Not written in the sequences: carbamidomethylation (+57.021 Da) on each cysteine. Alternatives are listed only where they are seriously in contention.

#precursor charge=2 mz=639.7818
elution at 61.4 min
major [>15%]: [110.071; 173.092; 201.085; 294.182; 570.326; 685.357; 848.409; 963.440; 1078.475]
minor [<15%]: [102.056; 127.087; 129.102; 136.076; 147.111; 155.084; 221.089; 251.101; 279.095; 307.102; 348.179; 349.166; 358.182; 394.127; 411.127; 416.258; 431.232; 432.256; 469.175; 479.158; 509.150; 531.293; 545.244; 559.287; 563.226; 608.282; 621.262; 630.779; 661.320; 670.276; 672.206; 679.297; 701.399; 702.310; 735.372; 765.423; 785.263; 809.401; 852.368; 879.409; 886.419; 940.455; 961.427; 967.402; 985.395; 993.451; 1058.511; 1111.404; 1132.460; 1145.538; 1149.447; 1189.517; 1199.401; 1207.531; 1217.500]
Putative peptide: AEDDYDYLFK
Confidence: very high, 99%
Could also be: none
Mods: none
Theoretical neutral mass: 1277.5452 Da
Mass error: +3.0 ppm
Explained intensity: 55%
Backbone bonds with an ion: 8 of 9
Precursor neutral mass: 1277.549 Da
Ion assignments:
Imm-E: 102.056
y1-18: 129.102
Imm-Y: 136.076
y1: 147.111
a2: 173.092
b2: 201.085
y2: 294.182
int. DDY: 394.127
int. DDYD: 509.150
y4: 570.326
parent-18^2: 630.779
y5: 685.357
y6: 848.409
y7: 963.440
b8: 985.395
y8: 1078.475
b9: 1132.460
y9-18: 1189.517
y9: 1207.531

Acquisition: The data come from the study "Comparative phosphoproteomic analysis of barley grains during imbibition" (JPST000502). Sample details: organism: Hordeum vulgare; strain: Golden Promise; material: embryo; extract: phosphopeptide enrichment (HAMMOC, titania). Proteins were proteolysed with trypsin. Tandem mass spectra were obtained on TripleTOF 5600.